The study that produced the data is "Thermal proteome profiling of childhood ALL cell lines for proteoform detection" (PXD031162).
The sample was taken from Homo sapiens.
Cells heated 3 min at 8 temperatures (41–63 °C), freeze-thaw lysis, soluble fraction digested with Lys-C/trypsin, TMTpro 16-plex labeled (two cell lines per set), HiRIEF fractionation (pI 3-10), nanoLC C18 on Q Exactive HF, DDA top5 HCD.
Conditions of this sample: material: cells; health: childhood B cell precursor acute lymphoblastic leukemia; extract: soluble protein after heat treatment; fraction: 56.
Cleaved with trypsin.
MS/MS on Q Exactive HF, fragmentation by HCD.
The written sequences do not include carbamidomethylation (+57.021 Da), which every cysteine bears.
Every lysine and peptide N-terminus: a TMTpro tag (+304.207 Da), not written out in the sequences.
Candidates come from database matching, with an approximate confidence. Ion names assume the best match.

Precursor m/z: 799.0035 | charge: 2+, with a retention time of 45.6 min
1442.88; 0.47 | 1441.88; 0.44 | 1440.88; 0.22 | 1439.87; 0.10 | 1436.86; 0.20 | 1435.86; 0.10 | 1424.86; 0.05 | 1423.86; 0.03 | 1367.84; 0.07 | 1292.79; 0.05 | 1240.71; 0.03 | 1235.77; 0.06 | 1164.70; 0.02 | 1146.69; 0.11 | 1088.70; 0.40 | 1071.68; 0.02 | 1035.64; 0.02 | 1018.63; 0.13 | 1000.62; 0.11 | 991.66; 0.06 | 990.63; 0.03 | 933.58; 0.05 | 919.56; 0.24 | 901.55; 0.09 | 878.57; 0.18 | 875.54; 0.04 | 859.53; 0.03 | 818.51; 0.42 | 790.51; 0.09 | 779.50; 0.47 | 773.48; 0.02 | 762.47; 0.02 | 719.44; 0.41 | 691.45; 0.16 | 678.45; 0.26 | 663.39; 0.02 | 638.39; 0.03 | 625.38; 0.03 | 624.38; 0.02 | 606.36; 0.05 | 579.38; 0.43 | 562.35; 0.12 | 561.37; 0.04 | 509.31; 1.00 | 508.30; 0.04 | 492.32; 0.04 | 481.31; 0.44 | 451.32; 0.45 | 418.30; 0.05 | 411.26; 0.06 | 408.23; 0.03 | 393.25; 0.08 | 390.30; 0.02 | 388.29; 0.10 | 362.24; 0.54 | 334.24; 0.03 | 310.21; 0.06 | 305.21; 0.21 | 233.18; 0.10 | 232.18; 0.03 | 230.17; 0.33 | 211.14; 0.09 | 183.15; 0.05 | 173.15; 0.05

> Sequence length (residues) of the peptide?
9 amino acid residues.

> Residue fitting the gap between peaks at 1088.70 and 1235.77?
Peak-to-peak difference 147.07; matches phenylalanine (F), residue mass 147.07.

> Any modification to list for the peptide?
No reportable modification.

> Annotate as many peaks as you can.
451.32: y(1)+, 579.38: y(2)+, 678.45: y(3)+, 779.50: y(4)+, 878.57: y(5)+, 991.66: y(6)+, 1088.70: y(7)+, 1235.77: y(8)+, 362.24: b(1)+, 509.31: b(2)+, 606.36: b(3)+, 719.44: b(4)+, 818.51: b(5)+, 919.56: b(6)+, 1018.63: b(7)+, 1146.69: b(8)+, 561.37: y(2)-H2O+, 562.35: y(2)-NH3+, 762.47: y(4)-NH3+, 1071.68: y(7)-NH3+, 901.55: b(6)-H2O+, 1000.62: b(7)-H2O+, 334.24: a(1)+, 481.31: a(2)+, 691.45: a(4)+, 790.51: a(5)+, 990.63: a(7)+, 183.15: int(PL-CO), 211.14: int(PL), 310.21: int(PLV), 411.26: int(PLVT), 638.39: int(PLVTVQ), 305.21: tag ion

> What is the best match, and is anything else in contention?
{"GFPLVTVQK": "high, 99%"}

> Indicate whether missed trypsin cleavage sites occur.
None present.

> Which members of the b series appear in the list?
b1, b2, b3, b4, b5, b6, b7 and b8.

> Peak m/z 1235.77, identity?
m/z 1235.77 corresponds to y(8)+, i.e. the last 8 residues (FPLVTVQK), charge 1+.